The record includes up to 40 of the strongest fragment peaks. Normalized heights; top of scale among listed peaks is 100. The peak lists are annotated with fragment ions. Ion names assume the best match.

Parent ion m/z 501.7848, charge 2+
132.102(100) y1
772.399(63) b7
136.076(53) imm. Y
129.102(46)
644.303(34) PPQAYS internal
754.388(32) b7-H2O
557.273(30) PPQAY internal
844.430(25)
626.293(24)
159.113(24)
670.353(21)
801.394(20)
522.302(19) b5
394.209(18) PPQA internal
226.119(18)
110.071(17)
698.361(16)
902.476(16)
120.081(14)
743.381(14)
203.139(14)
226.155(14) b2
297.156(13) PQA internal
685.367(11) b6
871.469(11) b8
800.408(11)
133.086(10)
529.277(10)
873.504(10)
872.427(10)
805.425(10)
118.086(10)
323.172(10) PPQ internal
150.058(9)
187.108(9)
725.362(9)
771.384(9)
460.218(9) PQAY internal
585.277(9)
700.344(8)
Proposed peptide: KPPQAYSVL (prob. 99%)
Modified residues: none
Formula: C47H75N11O13
Monoisotopic mass: 1001.5546 Da
Precursor error: +0.5 ppm
Cleavages seen: 5 of 8
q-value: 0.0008
Protein match: Dedicator of cytokinesis protein 7 (DOCK7, Q96N67)
Residues: 693-701
Measured neutral mass: 1001.555 Da
Further peaks fit a co-eluting peptide: TPIRDSMAL, charge 2, m/z 502.27; its peaks: 203.139 y2; 670.353 b6; 801.394 b7; 805.425 y7; 872.427 b8; 902.476 y8

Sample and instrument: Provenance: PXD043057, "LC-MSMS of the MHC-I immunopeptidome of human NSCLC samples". Sampled organism(s): Homo sapiens. Sample details: material: lung tumor tissue; clinical group: non-small cell lung carcinoma; extract: MHC class I immunoprecipitation (W6/32), eluted peptides. No protease step here; the peptides were measured undigested. Tandem mass spectra were obtained on orbitrap.